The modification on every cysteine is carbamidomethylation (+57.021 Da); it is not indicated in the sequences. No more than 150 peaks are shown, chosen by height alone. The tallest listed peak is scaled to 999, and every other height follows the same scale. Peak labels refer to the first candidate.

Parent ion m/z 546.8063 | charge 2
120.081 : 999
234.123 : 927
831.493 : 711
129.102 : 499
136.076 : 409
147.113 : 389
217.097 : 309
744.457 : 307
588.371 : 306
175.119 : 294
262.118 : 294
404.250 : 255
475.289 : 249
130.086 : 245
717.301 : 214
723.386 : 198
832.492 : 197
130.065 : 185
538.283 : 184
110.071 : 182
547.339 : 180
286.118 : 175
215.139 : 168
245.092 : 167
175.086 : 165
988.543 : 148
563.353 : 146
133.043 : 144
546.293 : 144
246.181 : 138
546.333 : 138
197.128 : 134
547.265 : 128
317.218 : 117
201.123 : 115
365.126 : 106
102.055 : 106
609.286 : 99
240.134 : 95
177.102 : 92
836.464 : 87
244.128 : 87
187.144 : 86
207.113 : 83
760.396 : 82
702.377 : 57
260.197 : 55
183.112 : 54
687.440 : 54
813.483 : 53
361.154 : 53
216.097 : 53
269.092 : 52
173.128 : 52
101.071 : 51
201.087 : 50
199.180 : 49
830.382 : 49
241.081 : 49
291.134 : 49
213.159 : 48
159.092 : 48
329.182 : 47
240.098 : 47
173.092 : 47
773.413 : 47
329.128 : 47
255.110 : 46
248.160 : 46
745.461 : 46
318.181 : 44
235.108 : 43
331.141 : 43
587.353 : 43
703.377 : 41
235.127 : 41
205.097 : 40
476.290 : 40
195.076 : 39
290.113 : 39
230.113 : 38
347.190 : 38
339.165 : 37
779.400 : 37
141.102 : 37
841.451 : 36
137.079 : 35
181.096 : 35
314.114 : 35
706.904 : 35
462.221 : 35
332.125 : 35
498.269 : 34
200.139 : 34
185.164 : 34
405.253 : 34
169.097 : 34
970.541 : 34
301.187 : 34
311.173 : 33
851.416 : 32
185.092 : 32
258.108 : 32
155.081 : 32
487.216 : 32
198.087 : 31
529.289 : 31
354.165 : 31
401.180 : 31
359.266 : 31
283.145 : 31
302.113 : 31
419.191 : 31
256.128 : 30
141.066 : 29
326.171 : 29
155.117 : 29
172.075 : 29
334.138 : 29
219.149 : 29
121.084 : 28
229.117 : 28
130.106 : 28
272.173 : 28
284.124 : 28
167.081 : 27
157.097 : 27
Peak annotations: 120.081 (imm. F), 121.084 (imm. F isotope), 129.102 (y(1)-H2O), 130.086 (y(1)-NH3), 130.106 (y(1)-H2O isotope), 147.113 (y(1)), 157.097 (int(GV)), 185.164 (int(VI-CO)), 198.087 (int(ASG-H2O)), 207.113 (int(FS-CO)), 213.159 (int(VI)), 216.097 (int(ASG)), 217.097 (int(FS-H2O)), 234.123 (a(2)), 235.108 (int(FS)), 235.127 (a(2) isotope), 244.128 (int(SGV)), 245.092 (b(2)-NH3), 260.197 (y(2)), 262.118 (b(2)), 317.218 (y(3)), 329.182 (int(IASG)), 331.141 (b(3)-H2O), 332.125 (b(3)-NH3), 404.250 (y(4)), 405.253 (y(4) isotope), 475.289 (y(5)), 476.290 (y(5) isotope), 588.371 (y(6)), 687.440 (y(7)), 744.457 (y(8)), 745.461 (y(8) isotope), 813.483 (y(9)-H2O), 831.493 (y(9)), 832.492 (y(9) isotope)
Call: NFSGVIASGLK
Confidence: almost certain
PTMs: none
Monoisotopic mass: 1091.5975 Da
Precursor mass error: +0.5 ppm
Explained intensity: 50%
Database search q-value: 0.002
Measured neutral mass: 1091.598 Da

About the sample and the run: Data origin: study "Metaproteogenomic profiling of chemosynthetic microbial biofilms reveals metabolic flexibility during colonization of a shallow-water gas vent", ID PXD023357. The sample: organism: microbial mat metagenome (Epsilon- and Gammaproteobacteria); material: filamentous microbial biofilm; setting: shallow-water marine gas vent, about 3 m depth; extract: total protein, Laemmli buffer and urea, in-gel trypsin digest; method: label-free nanoLC-MS/MS, C18, Q Exactive HF, data-dependent acquisition. The protease here was trypsin.